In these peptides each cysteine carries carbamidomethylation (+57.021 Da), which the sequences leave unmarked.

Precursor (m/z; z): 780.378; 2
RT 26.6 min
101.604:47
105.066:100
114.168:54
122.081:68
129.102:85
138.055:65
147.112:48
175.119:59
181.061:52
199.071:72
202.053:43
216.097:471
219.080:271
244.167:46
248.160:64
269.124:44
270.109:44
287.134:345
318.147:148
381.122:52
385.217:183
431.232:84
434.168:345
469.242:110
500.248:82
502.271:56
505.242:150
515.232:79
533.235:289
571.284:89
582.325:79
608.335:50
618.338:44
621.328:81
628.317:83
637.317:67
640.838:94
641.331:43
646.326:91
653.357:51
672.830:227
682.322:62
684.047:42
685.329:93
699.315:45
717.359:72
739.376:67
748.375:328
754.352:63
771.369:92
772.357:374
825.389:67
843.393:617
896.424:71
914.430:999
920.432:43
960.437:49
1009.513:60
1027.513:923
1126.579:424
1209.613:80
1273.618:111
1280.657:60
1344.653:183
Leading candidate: SQAM(ox)VLAASNADHTK (prob. 99%)
Theoretical neutral mass: 1558.7410 Da; Share of listed intensity explained: 87%; Cleavages seen: 13 of 14; Observed mass: 1558.741 Da; Residues the ladder does not order: S1-Q2
Labelled peaks: 129.102 is y1-H2O; 147.112 is y1; 199.071 is b2-NH3; 216.097 is b2; 219.080 is internal AM(ox); 248.160 is y2; 269.124 is b3-H2O; 270.109 is b3-NH3; 287.134 is b3; 318.147 is internal AM(ox)V; 385.217 is y3; 431.232 is internal AM(ox)VL; 434.168 is b4; 469.242 is b5-CH4SO; 500.248 is y4; 505.242 is a5; 515.232 is b5-H2O; 533.235 is b5; 571.284 is y5; 582.325 is b6-CH4SO; 628.317 is b6-H2O; 637.317 is y12²⁺; 646.326 is b6; 653.357 is b7-CH4SO; 672.830 is y13²⁺; 685.329 is y6; 717.359 is b7; 748.375 is precursor-CH4SO²⁺; 754.352 is y7-H2O; 771.369 is precursor-H2O²⁺; 772.357 is y7; 825.389 is y8-H2O; 843.393 is y8; 896.424 is y9-H2O; 914.430 is y9; 1009.513 is y10-H2O; 1027.513 is y10; 1126.579 is y11; 1209.613 is y12-CH4SO; 1273.618 is y12; 1280.657 is y13-CH4SO; 1344.653 is y13

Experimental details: This sample is of Marchantia polymorpha origin. enzyme=trypsin. Fragmentation by HCD; spectra measured on Q Exactive Plus.